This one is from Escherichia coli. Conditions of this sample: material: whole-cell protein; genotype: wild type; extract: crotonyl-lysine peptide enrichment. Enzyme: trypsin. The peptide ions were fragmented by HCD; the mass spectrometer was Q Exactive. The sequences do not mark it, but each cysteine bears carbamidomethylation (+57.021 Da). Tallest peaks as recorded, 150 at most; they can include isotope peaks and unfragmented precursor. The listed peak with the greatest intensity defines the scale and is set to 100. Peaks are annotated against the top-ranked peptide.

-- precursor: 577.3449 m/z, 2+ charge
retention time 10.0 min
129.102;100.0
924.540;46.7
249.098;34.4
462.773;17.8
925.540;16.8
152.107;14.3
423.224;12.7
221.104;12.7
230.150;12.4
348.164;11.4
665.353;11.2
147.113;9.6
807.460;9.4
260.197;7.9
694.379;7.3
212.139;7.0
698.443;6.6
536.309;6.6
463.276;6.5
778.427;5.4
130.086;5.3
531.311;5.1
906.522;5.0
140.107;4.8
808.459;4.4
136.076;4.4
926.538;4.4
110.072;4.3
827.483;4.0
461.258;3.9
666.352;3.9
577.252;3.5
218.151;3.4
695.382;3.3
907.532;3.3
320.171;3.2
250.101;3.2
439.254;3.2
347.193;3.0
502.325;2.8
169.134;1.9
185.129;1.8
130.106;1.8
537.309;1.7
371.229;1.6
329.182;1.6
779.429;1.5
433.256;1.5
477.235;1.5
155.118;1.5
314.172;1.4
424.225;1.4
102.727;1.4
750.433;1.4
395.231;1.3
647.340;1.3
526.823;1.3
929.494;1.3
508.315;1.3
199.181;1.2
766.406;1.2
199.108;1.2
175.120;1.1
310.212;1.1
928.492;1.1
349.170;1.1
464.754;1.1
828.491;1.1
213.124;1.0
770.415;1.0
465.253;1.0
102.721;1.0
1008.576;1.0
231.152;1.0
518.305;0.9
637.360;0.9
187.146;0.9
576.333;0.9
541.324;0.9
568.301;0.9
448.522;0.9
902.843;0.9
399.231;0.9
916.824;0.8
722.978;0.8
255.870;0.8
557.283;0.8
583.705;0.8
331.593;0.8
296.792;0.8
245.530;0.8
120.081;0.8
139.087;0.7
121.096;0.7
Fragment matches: y(1) +K (147.113), y(2) +L (260.197), y(4) +LE (502.325), y(5) +K(cr) (698.443), y(6) +E (827.483), y(7) +P (924.540), y(7)^2 (462.773), y(8)^2 +K (526.823), b(2) +TK (230.150), y(1)-H2O (129.102), y(1)-NH3 (130.086), y(3)-H2O (371.229), y(7)-H2O (906.522), y(8)-NH3^2 (518.305), b(2)-H2O (212.139), b(2)-NH3 (213.124), internal PEK(cr) (423.224), internal EK(cr)L (439.254), internal PEK(cr)L (536.309), internal EK(cr)LE (568.301), internal PEK(cr)LE (665.353), y(1)-H2O iso1 (130.106), b(2) iso1 (231.152), internal PEK(cr) iso1 (424.225), y(7)^2 iso1 (463.276), internal PEK(cr)L iso1 (537.309), internal PEK(cr)LE iso1 (666.352), y(6) iso1 (828.491), y(7)-H2O iso1 (907.532), y(7) iso1 (925.540), y(7) iso2 (926.538)
Candidate: TKPEK(cr)LELK
Assignment confidence: 99%
Mods: crotonylation on K5; Molecular formula: C53H92N12O16; Calculated mass: 1152.6754 Da; Explained intensity: 62%; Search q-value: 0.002; Measured neutral mass: 1152.675 Da; Order taken from the database: L6-E7